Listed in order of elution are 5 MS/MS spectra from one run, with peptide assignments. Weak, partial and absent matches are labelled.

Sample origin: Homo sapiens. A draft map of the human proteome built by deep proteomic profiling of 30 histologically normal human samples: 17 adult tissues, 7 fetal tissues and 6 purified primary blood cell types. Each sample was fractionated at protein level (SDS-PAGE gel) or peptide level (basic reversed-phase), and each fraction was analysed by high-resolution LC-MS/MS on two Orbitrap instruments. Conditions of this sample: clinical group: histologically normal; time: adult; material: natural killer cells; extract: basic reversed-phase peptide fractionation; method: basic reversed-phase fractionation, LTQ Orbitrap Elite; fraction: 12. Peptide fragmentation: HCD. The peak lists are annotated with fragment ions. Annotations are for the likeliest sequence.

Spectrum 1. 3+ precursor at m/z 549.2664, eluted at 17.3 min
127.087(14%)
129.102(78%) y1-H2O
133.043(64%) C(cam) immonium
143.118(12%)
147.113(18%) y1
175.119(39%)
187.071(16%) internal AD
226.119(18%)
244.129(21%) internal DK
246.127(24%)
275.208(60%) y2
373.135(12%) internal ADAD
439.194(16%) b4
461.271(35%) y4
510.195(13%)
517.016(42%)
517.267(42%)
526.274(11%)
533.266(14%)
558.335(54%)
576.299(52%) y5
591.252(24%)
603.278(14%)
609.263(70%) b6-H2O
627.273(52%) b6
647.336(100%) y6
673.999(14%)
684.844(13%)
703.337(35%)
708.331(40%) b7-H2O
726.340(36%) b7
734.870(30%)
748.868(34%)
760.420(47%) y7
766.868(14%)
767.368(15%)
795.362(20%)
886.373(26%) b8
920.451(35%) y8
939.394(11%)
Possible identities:
* VSHDSTVC[+57.0215]LADADKK (99%)
Elemental formula: C67H112N20O26S
Calculated mass: 1644.7777 Da
Explained intensity: 61%
Bond coverage: 9 of 14
From protein: Actin-related protein 2/3 complex subunit 1B (ARPC1B, O15143)
Organism: Homo sapiens

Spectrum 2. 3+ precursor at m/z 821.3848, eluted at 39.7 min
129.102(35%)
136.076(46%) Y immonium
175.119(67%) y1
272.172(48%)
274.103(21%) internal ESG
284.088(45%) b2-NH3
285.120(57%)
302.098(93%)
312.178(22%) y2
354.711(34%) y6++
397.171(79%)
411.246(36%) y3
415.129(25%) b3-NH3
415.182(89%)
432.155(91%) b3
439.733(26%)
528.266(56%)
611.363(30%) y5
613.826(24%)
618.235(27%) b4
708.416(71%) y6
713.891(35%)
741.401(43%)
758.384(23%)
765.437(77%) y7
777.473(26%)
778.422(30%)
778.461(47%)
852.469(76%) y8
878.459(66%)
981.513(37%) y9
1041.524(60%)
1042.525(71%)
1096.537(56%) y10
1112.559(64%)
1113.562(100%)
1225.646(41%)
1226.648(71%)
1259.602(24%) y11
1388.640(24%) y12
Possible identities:
* [+43.0058]-QQ[+0.9840]MWISKQEYDESGPSIVHR (70%)
* [+43.0058]-Q[+0.9840]QMWISKQEYDESGPSIVHR (30%)

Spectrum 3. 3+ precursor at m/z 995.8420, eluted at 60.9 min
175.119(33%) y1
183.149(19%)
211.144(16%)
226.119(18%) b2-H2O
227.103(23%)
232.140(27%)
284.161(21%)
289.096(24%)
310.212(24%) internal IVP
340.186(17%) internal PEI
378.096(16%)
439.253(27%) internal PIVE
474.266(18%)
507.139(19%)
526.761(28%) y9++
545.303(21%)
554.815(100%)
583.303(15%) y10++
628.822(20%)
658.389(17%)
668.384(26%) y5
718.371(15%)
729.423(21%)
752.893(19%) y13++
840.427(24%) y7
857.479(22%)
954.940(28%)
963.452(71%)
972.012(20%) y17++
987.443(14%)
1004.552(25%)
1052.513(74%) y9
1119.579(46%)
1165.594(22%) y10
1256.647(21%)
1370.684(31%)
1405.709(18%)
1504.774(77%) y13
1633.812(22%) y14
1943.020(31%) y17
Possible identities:
* [+43.0058]-SIC[+57.0215]QQNGIVPIVEPEILPDGDHDLKR (90%)
Elemental formula: C128H209N37O43S
Calculated mass: 2984.5026 Da
Explained intensity: 42%
Bond coverage: 8 of 25

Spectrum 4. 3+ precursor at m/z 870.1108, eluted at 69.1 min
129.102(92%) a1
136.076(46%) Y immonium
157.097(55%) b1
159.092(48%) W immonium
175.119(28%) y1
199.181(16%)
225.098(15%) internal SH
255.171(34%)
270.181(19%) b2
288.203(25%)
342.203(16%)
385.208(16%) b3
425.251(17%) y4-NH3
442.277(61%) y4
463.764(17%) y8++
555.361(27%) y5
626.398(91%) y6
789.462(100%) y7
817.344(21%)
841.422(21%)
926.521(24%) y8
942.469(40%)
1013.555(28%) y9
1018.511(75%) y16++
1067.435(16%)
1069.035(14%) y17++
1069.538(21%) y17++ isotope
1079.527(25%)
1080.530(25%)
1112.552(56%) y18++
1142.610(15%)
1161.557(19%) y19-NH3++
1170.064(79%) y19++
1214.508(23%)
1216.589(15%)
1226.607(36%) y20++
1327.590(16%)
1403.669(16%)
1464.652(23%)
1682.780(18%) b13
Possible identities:
* [+43.0058]-LIDSTPYRQWYESHYALPLGR (90%)
Elemental formula: C120H174N32O34
Calculated mass: 2607.2870 Da
Explained intensity: 74%
Bond coverage: 12 of 20
From protein: Small ribosomal subunit protein eS8 (RPS8, P62241)
Organism: Homo sapiens

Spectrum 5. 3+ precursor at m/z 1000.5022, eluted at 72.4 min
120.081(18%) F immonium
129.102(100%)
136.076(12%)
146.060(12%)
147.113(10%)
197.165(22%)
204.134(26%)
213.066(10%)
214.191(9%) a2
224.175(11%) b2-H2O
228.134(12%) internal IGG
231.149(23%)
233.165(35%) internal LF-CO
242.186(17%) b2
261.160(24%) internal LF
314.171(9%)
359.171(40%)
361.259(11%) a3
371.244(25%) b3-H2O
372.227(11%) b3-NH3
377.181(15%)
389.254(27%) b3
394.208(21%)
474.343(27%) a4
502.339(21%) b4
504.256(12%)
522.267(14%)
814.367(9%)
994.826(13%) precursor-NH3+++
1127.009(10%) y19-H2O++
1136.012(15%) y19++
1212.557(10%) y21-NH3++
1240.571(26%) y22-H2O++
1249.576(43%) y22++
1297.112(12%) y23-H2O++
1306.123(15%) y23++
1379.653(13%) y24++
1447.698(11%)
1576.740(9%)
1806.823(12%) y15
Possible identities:
* KLFIGGLSFETTDESLRSHFEQ[+0.9840]WGTL (60%)